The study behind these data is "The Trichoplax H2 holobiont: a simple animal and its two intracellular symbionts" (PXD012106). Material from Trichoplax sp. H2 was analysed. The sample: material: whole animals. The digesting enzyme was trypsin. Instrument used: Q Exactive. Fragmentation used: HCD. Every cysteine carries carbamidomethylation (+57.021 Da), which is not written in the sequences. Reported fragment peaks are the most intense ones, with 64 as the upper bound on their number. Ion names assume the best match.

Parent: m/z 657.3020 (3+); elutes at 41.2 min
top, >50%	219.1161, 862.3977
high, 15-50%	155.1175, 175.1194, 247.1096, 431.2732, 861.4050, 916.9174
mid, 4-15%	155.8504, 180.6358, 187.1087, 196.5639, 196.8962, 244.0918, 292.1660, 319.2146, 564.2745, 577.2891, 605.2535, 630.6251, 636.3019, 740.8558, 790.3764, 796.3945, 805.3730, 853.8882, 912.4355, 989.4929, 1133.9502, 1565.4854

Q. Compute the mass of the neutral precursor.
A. It comes to 1968.884 Da, via (m/z − 1.00728) × 3.

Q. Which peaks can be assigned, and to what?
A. 175.1194: y1, 219.1161: a2, 244.0918: int(NE), 247.1096: b2, 292.1660: int(YK), 431.2732: y3, 740.8558: y12(2+), 790.3764: y6, 805.3730: y13(2+), 853.8882: y14-NH3(2+), 861.4050: y7, 862.3977: y14(2+), 989.4929: y8

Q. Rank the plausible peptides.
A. M(+15.99)VNEAEQYKAEDDKQR, probability 99%

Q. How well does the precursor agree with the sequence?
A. Against the calculated m/z of 657.3022, the error is -0.3 ppm.